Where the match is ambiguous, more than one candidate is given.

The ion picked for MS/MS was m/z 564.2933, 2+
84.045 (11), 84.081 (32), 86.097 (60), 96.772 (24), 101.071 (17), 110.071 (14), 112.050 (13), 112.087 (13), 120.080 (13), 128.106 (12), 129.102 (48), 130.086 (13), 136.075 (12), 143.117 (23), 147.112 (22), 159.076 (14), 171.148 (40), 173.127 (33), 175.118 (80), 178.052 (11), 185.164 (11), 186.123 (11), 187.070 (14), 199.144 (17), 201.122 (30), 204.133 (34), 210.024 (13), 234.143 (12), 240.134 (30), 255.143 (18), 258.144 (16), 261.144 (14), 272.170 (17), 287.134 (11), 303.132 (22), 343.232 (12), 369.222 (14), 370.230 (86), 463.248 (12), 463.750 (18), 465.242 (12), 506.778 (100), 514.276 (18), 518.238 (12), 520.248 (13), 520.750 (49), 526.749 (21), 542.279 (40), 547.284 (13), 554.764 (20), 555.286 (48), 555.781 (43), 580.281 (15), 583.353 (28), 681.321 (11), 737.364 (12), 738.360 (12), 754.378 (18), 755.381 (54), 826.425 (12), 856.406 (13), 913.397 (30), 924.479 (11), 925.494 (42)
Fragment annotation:
- 175.118: y1 +R
- 272.170: y2 +P
- 583.353: y5 +PLT
- 370.230: y6++ +R
- 506.778: y9++ +ASD
- 187.070: b2 +DA
- 856.406: b8
- 255.143: y2-NH3
- 924.479: y8-NH3
- 159.076: a2
- 555.286: precursor-H2O++
- 555.781: precursor-NH3++
- 86.097: imm. L/I
- 112.087: imm. R-NH3
Candidate: DASDRPLTPR
Assignment confidence: 0.99
Calculated monoisotopic mass: 1126.5731 Da
Mass error: -0.9 ppm
Share of listed intensity explained: 35%

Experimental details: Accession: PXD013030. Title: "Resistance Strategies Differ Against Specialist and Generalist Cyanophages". The sample: organism: Synechococcus; treatment: cyanophage infection. Digested with trypsin. Recorded with HCD fragmentation (instrument: Q Exactive).